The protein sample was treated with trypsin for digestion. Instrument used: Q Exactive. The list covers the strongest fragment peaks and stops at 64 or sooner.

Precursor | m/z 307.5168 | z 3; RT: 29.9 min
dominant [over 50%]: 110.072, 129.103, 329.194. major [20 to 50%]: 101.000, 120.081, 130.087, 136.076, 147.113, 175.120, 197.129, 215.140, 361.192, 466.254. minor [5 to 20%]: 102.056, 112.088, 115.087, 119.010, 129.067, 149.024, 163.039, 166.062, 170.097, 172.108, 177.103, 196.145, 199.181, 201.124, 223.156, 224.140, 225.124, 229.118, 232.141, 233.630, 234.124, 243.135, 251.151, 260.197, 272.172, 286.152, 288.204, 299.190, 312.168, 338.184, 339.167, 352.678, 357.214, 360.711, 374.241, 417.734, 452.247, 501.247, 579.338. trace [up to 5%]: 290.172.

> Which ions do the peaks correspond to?
102.06 (immonium E) | 110.07 (immonium H) | 112.09 (immonium R-NH3) | 175.12 (y(1)) | 201.12 (a(2)) | 229.12 (b(2)) | 232.14 (y(2)) | 233.63 (y(4) 2+) | 290.17 (y(5) 2+) | 312.17 (y(3)-NH3) | 329.19 (y(3)) | 466.25 (y(4)) | 579.34 (y(5))

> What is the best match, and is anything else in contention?
VEILHPGR
Assignment confidence: 0.99

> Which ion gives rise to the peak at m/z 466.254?
m/z 466.254 represents y(4), namely the last 4 residues (HPGR), charge 1+.